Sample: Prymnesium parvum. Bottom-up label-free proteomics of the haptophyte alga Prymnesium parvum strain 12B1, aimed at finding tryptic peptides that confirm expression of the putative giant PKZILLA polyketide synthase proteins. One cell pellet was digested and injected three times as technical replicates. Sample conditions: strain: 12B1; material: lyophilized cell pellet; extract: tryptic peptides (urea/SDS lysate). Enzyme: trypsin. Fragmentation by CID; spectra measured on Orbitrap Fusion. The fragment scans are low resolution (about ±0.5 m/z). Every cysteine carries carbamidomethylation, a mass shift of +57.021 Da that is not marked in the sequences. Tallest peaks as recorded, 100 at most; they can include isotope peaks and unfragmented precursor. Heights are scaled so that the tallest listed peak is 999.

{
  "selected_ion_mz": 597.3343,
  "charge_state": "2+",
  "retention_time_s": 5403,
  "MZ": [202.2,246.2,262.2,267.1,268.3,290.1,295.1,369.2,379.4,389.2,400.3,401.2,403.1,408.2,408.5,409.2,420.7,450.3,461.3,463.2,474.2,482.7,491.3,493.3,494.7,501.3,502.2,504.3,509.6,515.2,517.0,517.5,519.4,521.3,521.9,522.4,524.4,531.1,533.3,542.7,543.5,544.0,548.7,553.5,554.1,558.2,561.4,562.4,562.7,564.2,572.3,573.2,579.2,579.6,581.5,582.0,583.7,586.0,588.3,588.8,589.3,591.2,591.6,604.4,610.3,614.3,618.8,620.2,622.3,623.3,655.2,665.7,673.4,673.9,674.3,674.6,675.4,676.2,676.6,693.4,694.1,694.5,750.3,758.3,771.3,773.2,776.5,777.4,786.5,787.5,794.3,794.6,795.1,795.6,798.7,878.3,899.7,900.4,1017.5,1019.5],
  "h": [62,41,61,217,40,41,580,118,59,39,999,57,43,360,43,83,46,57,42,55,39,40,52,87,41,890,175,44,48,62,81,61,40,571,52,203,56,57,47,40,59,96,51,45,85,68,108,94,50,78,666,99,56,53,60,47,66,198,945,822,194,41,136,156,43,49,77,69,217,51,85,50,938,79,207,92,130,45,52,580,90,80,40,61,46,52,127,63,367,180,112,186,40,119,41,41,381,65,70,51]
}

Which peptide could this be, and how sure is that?
FFLLTATPQR (prob. 0.99)

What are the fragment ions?
  400.3 y3
  501.3 y4
  572.3 y5
  673.4 y6
  786.5 y7
  899.7 y8
  295.1 b2
  408.2 b3
  521.3 b4
  622.3 b5
  693.4 b6
  794.6 b7
  1019.5 b9
  604.4 b5-H2O
  776.5 b7-H2O
  267.1 a2
  493.3 a4
  588.3 precursor-H2O++
  401.2 y3 isotope
  502.2 y4 isotope
  573.2 y5 isotope
  623.3 b5 isotope
  777.4 b7-H2O isotope
  787.5 y7 isotope

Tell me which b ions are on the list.
b2, b3, b4, b5, b6, b7 and b9.

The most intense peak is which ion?
At m/z 400.3: y3, corresponding to the last 3 residues (PQR), charge 1+.

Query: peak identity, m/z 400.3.
Peak at m/z 400.3, assigned y3: the last 3 residues (PQR), charge 1+.